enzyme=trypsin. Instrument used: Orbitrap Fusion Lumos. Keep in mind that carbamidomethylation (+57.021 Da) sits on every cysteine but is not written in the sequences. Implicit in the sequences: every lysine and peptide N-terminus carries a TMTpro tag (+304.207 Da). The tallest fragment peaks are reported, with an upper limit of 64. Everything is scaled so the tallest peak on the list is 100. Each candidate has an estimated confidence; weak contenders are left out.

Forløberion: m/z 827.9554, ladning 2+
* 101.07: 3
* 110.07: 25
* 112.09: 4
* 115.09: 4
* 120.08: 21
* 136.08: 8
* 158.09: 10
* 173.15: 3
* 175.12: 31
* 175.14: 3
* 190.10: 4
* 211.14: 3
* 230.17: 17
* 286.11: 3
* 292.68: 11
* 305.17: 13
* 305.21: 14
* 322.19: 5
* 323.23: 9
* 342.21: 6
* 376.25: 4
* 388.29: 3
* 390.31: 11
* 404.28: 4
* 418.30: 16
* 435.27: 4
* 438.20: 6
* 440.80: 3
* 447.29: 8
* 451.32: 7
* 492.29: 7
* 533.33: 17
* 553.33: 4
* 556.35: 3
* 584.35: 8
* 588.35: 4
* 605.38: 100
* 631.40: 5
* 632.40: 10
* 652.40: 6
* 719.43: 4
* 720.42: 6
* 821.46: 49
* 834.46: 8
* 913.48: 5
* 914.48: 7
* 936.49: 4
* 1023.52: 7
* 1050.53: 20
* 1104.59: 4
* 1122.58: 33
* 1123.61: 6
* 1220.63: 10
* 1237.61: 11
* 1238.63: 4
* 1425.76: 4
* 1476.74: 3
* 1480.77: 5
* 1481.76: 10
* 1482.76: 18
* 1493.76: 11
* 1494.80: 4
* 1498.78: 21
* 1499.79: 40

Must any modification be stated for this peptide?
None to report.

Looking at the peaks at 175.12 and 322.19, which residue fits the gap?
Between the peaks lies a gap of 147.07, matching phenylalanine (F), for which the residue mass is 147.07.

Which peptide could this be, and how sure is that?
IDVSDTDLGIFR (0.99)

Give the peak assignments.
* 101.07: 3 unassigned
* 110.07: 25 unassigned
* 112.09: 4 imm. R-NH3
* 115.09: 4 unassigned
* 120.08: 21 imm. F
* 136.08: 8 unassigned
* 158.09: 10 y1-NH3
* 173.15: 3 unassigned
* 175.12: 31 y1
* 175.14: 3 unassigned
* 190.10: 4 unassigned
* 211.14: 3 unassigned
* 230.17: 17 unassigned
* 286.11: 3 unassigned
* 292.68: 11 unassigned
* 305.17: 13 unassigned
* 305.21: 14 unassigned
* 322.19: 5 y2
* 323.23: 9 unassigned
* 342.21: 6 unassigned
* 376.25: 4 unassigned
* 388.29: 3 unassigned
* 390.31: 11 a1
* 404.28: 4 unassigned
* 418.30: 16 b1
* 435.27: 4 y3
* 438.20: 6 unassigned
* 440.80: 3 unassigned
* 447.29: 8 unassigned
* 451.32: 7 unassigned
* 492.29: 7 y4
* 533.33: 17 b2
* 553.33: 4 unassigned
* 556.35: 3 unassigned
* 584.35: 8 unassigned
* 588.35: 4 y5-NH3
* 605.38: 100 y5
* 631.40: 5 unassigned
* 632.40: 10 b3
* 652.40: 6 unassigned
* 719.43: 4 b4
* 720.42: 6 y6
* 821.46: 49 y7
* 834.46: 8 b5
* 913.48: 5 unassigned
* 914.48: 7 unassigned
* 936.49: 4 y8
* 1023.52: 7 y9
* 1050.53: 20 b7
* 1104.59: 4 unassigned
* 1122.58: 33 y10
* 1123.61: 6 unassigned
* 1220.63: 10 b9
* 1237.61: 11 y11
* 1238.63: 4 unassigned
* 1425.76: 4 unassigned
* 1476.74: 3 unassigned
* 1480.77: 5 unassigned
* 1481.76: 10 unassigned
* 1482.76: 18 unassigned
* 1493.76: 11 unassigned
* 1494.80: 4 unassigned
* 1498.78: 21 unassigned
* 1499.79: 40 unassigned

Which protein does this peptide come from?
SID1 transmembrane family, member 1 (Sidt1, E9Q247), residues 655 to 666.

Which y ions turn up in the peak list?
y1, y2, y3, y4, y5, y6, y7, y8, y9, y10 and y11.

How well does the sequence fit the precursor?
The deviation from the calculated m/z of 827.9522 is +3.9 ppm.